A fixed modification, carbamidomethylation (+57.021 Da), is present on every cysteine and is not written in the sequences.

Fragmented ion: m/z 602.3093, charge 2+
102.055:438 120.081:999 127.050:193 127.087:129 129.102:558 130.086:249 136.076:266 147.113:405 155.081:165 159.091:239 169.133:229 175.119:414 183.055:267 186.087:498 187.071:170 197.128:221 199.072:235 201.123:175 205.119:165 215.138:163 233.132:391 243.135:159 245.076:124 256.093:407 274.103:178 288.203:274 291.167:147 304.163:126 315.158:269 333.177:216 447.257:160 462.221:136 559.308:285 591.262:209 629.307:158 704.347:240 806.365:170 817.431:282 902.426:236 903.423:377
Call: GSEILIEEGEK
Estimated probability: 0.99
Precursor mass error: +0.8 ppm | Explained intensity: 33% | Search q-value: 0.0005 | Protein match: fructose-bisphosphatase (PTTT1_LOCUS247, A0A8J9T3T7) | Residues: 43-53 | Species: Phaeodactylum tricornutum | Observed mass: 1202.604 Da | Order not shown by the fragments: G1-E3, G9-E10
Ions assigned: 102.06 (imm E), 127.05 (b2-H2O), 129.10 (y1-H2O), 130.09 (y1-NH3), 147.11 (y1), 256.09 (b3-H2O), 274.10 (b3), 333.18 (y3), 462.22 (y4), 591.26 (y5), 704.35 (y6), 817.43 (y7)

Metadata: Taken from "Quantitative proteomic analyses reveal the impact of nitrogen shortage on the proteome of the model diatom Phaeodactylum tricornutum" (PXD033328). The analysed material came from Phaeodactylum tricornutum. Conditions of this sample: strain: Pt1 CCMP2561; material: cells; time: 7 days. Protein cleavage by trypsin. The spectra come from Q Exactive HF, and fragmentation was by HCD.